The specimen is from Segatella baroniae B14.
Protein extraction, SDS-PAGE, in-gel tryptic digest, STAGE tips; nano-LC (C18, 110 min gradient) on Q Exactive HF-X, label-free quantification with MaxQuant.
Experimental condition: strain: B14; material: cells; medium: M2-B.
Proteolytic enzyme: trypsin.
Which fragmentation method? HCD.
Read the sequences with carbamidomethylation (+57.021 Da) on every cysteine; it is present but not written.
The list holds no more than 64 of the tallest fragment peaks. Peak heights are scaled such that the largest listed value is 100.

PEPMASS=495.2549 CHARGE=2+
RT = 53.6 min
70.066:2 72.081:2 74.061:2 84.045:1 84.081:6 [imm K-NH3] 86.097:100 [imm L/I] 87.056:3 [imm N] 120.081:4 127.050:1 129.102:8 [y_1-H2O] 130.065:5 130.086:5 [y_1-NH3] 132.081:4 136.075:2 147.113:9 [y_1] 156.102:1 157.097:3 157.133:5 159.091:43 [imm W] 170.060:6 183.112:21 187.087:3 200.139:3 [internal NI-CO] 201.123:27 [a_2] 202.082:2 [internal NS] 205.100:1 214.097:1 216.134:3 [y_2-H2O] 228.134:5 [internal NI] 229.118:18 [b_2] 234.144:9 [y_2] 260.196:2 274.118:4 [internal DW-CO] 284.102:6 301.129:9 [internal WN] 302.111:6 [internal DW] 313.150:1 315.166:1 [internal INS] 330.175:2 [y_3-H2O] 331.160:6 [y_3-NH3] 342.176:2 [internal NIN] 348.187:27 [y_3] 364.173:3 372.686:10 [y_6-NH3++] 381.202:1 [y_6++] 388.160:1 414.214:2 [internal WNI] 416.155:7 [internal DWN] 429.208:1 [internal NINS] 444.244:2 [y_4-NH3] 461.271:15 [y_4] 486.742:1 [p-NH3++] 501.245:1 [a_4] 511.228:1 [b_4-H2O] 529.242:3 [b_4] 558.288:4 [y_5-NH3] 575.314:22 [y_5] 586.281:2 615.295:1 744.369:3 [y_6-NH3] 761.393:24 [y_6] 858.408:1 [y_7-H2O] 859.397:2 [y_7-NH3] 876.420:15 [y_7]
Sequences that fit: {"LDWNINSK": "secure"}
PTMs: none
Elemental formula: C44H68N12O14
Explained intensity: 84%
Cleavages seen: 7 of 7
From protein: OmpA-related protein (PBR_2166, D8DWT8)
Species: Segatella baroniae
Precursor neutral mass: 988.495 Da
Residues whose order the peaks leave open: none